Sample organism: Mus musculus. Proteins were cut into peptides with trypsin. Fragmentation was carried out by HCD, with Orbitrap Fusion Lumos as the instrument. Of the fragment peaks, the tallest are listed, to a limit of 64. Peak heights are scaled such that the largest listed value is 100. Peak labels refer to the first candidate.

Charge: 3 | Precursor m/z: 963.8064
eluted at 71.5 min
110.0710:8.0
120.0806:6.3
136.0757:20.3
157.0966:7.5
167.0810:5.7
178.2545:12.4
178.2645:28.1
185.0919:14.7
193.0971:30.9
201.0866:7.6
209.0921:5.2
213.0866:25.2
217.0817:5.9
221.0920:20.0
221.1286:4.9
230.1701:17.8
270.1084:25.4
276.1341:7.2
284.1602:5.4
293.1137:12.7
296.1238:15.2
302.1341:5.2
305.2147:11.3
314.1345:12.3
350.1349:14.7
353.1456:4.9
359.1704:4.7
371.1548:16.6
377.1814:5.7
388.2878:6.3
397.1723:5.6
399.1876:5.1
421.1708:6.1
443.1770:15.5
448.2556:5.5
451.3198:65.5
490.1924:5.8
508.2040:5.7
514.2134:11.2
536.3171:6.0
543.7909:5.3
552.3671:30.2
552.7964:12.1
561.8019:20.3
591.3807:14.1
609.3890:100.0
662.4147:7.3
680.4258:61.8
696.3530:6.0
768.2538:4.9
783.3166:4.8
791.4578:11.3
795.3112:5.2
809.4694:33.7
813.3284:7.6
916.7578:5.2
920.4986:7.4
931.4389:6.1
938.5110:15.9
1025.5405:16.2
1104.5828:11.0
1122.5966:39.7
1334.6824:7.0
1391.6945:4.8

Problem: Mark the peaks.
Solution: 451.3198: y1 +K[TMTpro], 552.3671: y2 +T, 609.3890: y3 +G, 680.4258: y4 +A, 809.4694: y5 +E, 938.5110: y6 +E, 1025.5405: y7 +S, 1122.5966: y8 +P, 561.8019: y8++, 1334.6824: y10 +PD, 1391.6945: y11 +G, 696.3530: y11++, 221.0920: b2 +GY, 350.1349: b3 +E, 421.1708: b4 +A, 508.2040: b5 +S, 591.3807: y3-H2O, 662.4147: y4-H2O, 791.4578: y5-H2O, 920.4986: y6-H2O, 1104.5828: y8-H2O, 552.7964: y8-H2O++, 490.1924: b5-H2O, 193.0971: a2, 157.0966: internal PS-CO, 167.0810: internal PS-H2O, 185.0919: internal PS, 201.0866: internal EA, 213.0866: internal PD, 217.0817: internal SE, 270.1084: internal GPD, 276.1341: internal FGA, 293.1137: internal YE, 296.1238: internal PSE-H2O, 302.1341: internal SVD, 314.1345: internal PSE, 371.1548: internal TGPD, 377.1814: internal TFGA, 397.1723: internal PDPS, 443.1770: internal PSEE, 514.2134: internal PSEEA, 120.0806: imm. F, 136.0757: imm. Y, 305.2147: tag ion

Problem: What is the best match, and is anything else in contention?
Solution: GYEASVDSLTFGAVTGPDPSEEAGTK[TMTpro]
Confidence in the match: very high
Other contenders: n/a

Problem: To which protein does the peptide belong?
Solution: Protein-glutamine gamma-glutamyltransferase 2 (Tgm2, P21981), residues 49 to 74.

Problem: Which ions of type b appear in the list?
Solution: b2, b3, b4 and b5.

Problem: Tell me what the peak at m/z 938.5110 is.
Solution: The signal at m/z 938.5110 corresponds to y6, namely the last 6 residues (EEAGTK), charge 1+.

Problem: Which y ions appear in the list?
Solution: y1, y2, y3, y4, y5, y6, y7, y8, y10 and y11.